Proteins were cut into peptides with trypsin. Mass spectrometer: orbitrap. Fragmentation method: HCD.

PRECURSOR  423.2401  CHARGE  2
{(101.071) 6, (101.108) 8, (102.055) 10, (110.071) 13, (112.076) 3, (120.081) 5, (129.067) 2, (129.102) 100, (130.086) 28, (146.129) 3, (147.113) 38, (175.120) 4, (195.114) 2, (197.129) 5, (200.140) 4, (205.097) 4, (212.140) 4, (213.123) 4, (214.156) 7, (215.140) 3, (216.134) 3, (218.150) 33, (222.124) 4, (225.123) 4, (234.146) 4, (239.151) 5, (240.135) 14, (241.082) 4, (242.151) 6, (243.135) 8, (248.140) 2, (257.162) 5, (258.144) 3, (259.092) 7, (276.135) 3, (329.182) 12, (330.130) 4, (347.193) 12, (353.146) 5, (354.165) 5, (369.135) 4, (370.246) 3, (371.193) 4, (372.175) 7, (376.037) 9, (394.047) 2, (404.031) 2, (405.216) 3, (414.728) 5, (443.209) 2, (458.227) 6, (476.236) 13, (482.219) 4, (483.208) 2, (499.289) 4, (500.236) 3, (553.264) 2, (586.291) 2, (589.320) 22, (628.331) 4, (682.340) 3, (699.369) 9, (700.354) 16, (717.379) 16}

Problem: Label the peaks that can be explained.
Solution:
147.113 → y1 +K
218.150 → y2 +A
347.193 → y3 +E
476.236 → y4 +E
589.320 → y5 +L
717.379 → y6 +Q
257.162 → b2 +KQ
370.246 → b3 +L
499.289 → b4 +E
628.331 → b5 +E
699.369 → b6 +A
129.102 → y1-H2O
130.086 → y1-NH3
200.140 → y2-H2O
329.182 → y3-H2O
458.227 → y4-H2O
700.354 → y6-NH3
239.151 → b2-H2O
240.135 → b2-NH3
682.340 → b6-NH3
101.108 → a1
414.728 → prec-NH3++
214.156 → QL-CO internal
215.140 → LE-CO internal
225.123 → LE-H2O internal
241.082 → EE-H2O internal
242.151 → QL internal
243.135 → LE internal
259.092 → EE internal
330.130 → EEA internal
354.165 → LEE-H2O internal
371.193 → QLE internal
372.175 → LEE internal
500.236 → QLEE internal
101.071 → immonium Q
102.055 → immonium E

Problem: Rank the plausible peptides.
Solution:
* KQLEEAK (confidence 0.99)

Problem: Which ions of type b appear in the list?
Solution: b2, b3, b4, b5 and b6.

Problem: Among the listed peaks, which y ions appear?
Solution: y1, y2, y3, y4, y5 and y6.